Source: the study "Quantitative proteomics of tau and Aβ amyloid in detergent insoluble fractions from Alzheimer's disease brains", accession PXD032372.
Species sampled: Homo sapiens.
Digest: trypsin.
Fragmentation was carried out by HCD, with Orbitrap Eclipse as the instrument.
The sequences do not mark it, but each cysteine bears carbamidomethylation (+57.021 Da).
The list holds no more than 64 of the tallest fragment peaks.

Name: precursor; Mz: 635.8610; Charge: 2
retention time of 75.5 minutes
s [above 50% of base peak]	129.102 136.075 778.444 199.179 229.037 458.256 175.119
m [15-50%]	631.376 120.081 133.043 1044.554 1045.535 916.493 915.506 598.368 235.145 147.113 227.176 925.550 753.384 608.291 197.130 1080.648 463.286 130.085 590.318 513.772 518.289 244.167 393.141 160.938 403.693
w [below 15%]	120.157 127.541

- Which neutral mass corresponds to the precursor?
  1269.707 Da, found by subtracting 1.00728 from the m/z and multiplying the difference by 2.

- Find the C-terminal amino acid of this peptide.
  Arginine [R].

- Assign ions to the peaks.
  imm F	120.081
y(1)	175.119
a(2)	199.179
b(2)	227.176
y(7) 2+	458.256
y(8)-H2O 2+	513.772
y(4)	518.289
y(5)	631.376
y(6)	778.444
y(7)	915.506
y(8)	1044.554

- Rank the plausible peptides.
  ILEHFLETIR (99%)

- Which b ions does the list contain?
  b2.

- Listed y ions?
  y1, y4, y5, y6, y7 and y8.

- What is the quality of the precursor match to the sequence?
  The calculated value is m/z 635.8613, and the resulting error is -0.5 ppm.